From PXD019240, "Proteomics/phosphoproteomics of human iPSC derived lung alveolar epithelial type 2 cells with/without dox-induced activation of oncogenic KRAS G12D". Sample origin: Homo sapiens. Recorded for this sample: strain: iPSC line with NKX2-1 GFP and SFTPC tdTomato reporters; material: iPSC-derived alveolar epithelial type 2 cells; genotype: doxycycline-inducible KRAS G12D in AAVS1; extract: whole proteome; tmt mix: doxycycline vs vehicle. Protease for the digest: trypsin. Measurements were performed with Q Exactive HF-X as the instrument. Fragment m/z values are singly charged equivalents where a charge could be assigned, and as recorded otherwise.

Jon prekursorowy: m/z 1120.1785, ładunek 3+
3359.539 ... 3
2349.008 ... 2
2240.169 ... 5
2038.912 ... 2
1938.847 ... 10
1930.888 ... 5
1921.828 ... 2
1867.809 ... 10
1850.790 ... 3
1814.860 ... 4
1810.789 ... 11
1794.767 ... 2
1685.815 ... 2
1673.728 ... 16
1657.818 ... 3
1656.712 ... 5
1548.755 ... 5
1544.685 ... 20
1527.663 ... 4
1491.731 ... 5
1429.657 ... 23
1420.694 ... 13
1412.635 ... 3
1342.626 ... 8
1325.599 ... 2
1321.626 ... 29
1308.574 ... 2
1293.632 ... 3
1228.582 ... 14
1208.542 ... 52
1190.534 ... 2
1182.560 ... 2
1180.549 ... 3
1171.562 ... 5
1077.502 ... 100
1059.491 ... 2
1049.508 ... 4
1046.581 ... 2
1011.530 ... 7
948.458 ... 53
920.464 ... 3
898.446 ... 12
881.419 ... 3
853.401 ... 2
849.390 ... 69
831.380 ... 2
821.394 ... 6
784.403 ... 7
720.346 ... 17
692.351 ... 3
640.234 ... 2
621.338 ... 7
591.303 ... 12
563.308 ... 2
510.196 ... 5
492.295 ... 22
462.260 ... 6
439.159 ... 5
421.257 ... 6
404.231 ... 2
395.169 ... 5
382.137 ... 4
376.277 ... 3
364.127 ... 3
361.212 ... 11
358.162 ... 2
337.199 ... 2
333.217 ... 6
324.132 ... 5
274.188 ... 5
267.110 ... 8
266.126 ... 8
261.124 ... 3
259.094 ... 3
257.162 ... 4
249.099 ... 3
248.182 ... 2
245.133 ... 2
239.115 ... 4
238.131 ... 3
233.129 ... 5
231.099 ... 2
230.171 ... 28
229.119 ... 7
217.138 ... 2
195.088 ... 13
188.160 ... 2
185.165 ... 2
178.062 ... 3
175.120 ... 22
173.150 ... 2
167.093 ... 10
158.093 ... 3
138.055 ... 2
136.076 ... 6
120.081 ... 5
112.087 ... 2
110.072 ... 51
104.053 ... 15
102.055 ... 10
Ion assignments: 175.12 (y(1) +R) | 274.19 (y(2) +V) | 421.26 (y(3) +F) | 492.30 (y(4) +A) | 621.34 (y(5) +E) | 784.40 (y(6) +Y) | 898.45 (y(7) +N) | 1011.53 (y(8) +I) | 1171.56 (y(9) +C(+57.02)) | 1228.58 (y(10) +G) | 1342.63 (y(11) +N) | 1429.66 (y(12) +S) | 1544.69 (y(13) +D) | 1673.73 (y(14) +E) | 1810.79 (y(15) +H) | 1867.81 (y(16) +G) | 1938.85 (y(17) +A) | 361.21 (b(1) +(+229.16)-M) | 462.26 (b(2) +T) | 591.30 (b(3) +E) | 720.35 (b(4) +E) | 849.39 (b(5) +E) | 948.46 (b(6) +V) | 1077.50 (b(7) +E) | 1208.54 (b(8) +M) | 1321.63 (b(9) +L) | 1420.69 (b(10) +V) | 1491.73 (b(11) +A) | 1548.76 (b(12) +G) | 1685.82 (b(13) +H) | 1814.86 (b(14) +E) | 158.09 (y(1)-NH3) | 257.16 (y(2)-NH3) | 404.23 (y(3)-NH3) | 881.42 (y(7)-NH3) | 1325.60 (y(11)-NH3) | 1412.64 (y(12)-NH3) | 1527.66 (y(13)-NH3) | 1656.71 (y(14)-NH3) | 1850.79 (y(16)-NH3) | 1921.83 (y(17)-NH3) | 831.38 (b(5)-H2O) | 1059.49 (b(7)-H2O) | 1190.53 (b(8)-H2O) | 333.22 (a(1)) | 563.31 (a(3)) | 692.35 (a(4)) | 821.39 (a(5)) | 920.46 (a(6)) | 1049.51 (a(7)) | 1180.55 (a(8)) | 1293.63 (a(9)) | 1657.82 (a(13)) | 167.09 (GH-CO internal) | 195.09 (GH internal) | 217.14 (ML-CO internal) | 229.12 (EV internal) | 231.10 (TE internal) | 239.12 (HE-CO internal) | 245.13 (ML internal) | 249.10 (HE-H2O internal) | 259.09 (EE internal) | 266.13 (AGH internal) | 267.11 (HE internal) | 324.13 (GHE internal) | 358.16 (EEV internal) | 364.13 (HED-H2O internal) | 382.14 (HED internal) | 395.17 (AGHE internal) | 439.16 (GHED internal) | 102.06 (imm(E)) | 104.05 (imm(M)) | 110.07 (imm(H)) | 112.09 (imm(R-NH3)) | 120.08 (imm(F)) | 136.08 (imm(Y)) | 230.17 (tag ion)
Possible peptides:
* (+229.16)-MTEEEVEMLVAGHEDSNGC(+57.02)INYEAFVR | 0.99
Mods: a TMT 6/10/11-plex tag on the N-terminus and carbamidomethylation on C19; Elemental formula: C139[13C]4H221N36[15N]O50S3; Calculated mass: 3357.5155 Da; Mass error: -0.5 ppm; Bonds covered: 26 of 26; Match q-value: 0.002; Source protein: Myosin light polypeptide 6 (MYL6, P60660); Protein positions: 120-146; Precursor neutral mass: 3357.514 Da; Order taken from the database: none